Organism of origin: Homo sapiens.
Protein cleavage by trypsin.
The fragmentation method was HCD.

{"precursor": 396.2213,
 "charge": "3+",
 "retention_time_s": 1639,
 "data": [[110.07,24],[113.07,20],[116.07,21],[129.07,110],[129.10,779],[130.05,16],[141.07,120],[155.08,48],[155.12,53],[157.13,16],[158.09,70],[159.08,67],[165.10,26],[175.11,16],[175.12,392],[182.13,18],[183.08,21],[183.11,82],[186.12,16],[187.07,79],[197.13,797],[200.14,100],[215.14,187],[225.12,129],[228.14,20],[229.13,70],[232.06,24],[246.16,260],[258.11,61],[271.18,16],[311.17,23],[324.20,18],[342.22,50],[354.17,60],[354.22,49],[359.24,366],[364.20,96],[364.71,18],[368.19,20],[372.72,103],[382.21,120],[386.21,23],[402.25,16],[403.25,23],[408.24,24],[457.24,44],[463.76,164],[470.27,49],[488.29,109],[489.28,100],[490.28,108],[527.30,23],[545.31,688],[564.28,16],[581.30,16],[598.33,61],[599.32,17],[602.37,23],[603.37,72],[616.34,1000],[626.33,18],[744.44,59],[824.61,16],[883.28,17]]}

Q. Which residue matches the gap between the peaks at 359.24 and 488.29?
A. The residue mass of glutamate (E) is 129.04, which matches the gap of 129.05.

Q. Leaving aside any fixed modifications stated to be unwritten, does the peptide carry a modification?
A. No modification to report.

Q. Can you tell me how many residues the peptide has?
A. Length: 11 residues.

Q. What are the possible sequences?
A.
#1 ELEAKAGELAR, probability 99%

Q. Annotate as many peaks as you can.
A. 129.07 -> internal-AG, 158.09 -> y1-NH3+, 159.08 -> internal-GE-CO, 175.12 -> y1+, 187.07 -> internal-GE, 200.14 -> internal-AK, 215.14 -> a2+, 225.12 -> b2-H2O+, 229.13 -> y2-NH3+, 246.16 -> y2+, 258.11 -> internal-AGE, 271.18 -> internal-AKA, 342.22 -> y3-NH3+, 354.17 -> b3-H2O+, 359.24 -> y3+, 372.72 -> y7++, 386.21 -> internal-KAGE, 408.24 -> y8++, 463.76 -> y9-H2O++, 470.27 -> y4-H2O+, 488.29 -> y4+, 527.30 -> y5-H2O+, 545.31 -> y5+, 598.33 -> y6-H2O+, 616.34 -> y6+, 744.44 -> y7+

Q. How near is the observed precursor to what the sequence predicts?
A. The calculated m/z equals 396.2191; accordingly, the error equals +5.7 ppm.